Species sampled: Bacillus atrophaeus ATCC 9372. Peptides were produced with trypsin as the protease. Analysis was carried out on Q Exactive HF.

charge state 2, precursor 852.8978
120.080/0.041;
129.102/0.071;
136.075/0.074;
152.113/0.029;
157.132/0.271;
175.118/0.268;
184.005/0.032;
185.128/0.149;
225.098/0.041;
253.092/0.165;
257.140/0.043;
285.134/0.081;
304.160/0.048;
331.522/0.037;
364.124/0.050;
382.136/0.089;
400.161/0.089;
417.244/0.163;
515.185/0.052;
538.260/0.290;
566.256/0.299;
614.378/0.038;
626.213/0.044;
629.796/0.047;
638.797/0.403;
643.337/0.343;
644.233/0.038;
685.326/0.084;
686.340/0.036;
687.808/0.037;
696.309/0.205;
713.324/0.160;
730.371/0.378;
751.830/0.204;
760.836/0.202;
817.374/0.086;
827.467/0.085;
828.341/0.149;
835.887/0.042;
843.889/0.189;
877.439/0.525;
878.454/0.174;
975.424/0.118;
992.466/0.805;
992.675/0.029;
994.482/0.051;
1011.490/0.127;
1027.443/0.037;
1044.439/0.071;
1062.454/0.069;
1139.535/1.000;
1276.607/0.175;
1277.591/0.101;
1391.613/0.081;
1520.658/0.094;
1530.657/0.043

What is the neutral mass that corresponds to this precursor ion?
By the relation M = (m/z − 1.00728) × 2, M is 1703.781 Da.

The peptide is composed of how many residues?
14 residues.

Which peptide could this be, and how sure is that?
AIEDHFDFSPELER
Match confidence: 99%
Other candidates: -

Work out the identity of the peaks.
1139.535 = y9; 992.466 = y8; 877.439 = y7; 638.797 = y10^2; 730.371 = y6; 643.337 = y5; 566.256 = b5; 538.260 = a5; 157.132 = a2; 175.118 = y1; 696.309 = y11^2; 751.830 = y12-H2O^2; 760.836 = y12^2; 843.889 = prec-H2O^2; 1276.607 = y10; 253.092 = int. DH; 417.244 = y3; 713.324 = b6; 185.128 = b2; 828.341 = b7; 975.424 = b8; 1520.658 = y12; 382.136 = int. EDH; 400.161 = int. DHF; 817.374 = y13^2; 685.326 = a6; 285.134 = int. HF; 1391.613 = y11; 1044.439 = b9-H2O; 1062.454 = b9; 515.185 = int. DHFD; 364.124 = int. EDH-H2O; 304.160 = y2; 629.796 = y10-H2O^2; 257.140 = int. HF-CO; 1530.657 = b13; 120.080 = Imm-F; 225.098 = int. DH-CO; 687.808 = y11-NH3^2

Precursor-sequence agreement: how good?
The deviation from the calculated m/z of 852.8968 is +1.1 ppm.

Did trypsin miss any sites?
No.